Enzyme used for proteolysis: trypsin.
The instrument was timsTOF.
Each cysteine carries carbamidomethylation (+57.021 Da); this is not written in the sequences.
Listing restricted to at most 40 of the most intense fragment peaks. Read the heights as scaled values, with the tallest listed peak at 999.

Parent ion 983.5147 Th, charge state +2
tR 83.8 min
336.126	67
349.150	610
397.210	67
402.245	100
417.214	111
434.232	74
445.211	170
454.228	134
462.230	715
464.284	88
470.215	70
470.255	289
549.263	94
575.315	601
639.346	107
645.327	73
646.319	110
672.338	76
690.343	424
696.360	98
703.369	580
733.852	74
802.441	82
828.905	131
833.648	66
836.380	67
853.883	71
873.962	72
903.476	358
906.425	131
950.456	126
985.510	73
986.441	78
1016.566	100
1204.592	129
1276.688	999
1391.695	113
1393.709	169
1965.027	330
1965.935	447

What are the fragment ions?
402.245: y3 +QVR | 703.369: y6 +SVD | 802.441: y7 +V | 903.476: y8 +T | 1016.566: y9 +L | 1276.688: y11 +PY | 1391.695: y12 +D | 696.360: y12^2 | 349.150: b3 +GYQ | 462.230: b4 +L | 575.315: b5 +L | 690.343: b6 +D | 950.456: b8 +PY | 445.211: b4-17 | 672.338: b6-18 | 470.255: QLLD internal

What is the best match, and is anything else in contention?
GYQLLDPYLTVSVDQVR - 0.99